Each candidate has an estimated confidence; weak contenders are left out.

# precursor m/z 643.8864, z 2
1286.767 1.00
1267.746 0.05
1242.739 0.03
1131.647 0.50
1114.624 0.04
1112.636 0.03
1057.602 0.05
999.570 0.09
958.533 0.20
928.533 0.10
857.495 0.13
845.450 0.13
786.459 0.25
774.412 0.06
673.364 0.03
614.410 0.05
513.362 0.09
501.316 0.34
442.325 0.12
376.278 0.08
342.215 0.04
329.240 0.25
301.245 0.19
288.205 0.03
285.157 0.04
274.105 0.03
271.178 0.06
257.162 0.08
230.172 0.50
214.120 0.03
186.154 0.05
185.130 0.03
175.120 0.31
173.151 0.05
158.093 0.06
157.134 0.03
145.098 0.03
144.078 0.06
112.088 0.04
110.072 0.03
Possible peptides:
* [+229.1629]-VLATGDAAALR (99%)
Elemental formula: C53[13C]4H100N15[15N]O17 | Mass error: +2.0 ppm | Matched intensity: 79% | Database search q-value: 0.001
Annotation:
* 1286.767 = precursor
* 230.172 = cleaved tag
* 501.316 = y5
* 175.120 = y1
* 329.240 = b1
* 786.459 = b6
* 958.533 = y10
* 301.245 = a1
* 857.495 = b7
* 845.450 = y9
* 442.325 = b2
* 928.533 = b8
* 513.362 = b3
* 999.570 = b9
* 158.093 = y1-17
* 271.178 = y2-17
* 774.412 = y8
* 614.410 = b4
* 112.088 = immonium R-17
* 342.215 = y3-17
* 673.364 = y7
* 274.105 = int. TGD
* 185.130 = int. LA
* 157.134 = int. LA-28
* 214.120 = int. AAA
* 288.205 = y2

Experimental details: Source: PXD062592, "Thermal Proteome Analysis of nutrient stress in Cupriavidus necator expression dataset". Taxon: Cupriavidus necator H16. Sample conditions: strain: H16; material: cells. Proteins were cut into peptides with trypsin. The measurements were made on Q Exactive. Fragment peaks have been charge-reduced to 1+ wherever their charge could be determined.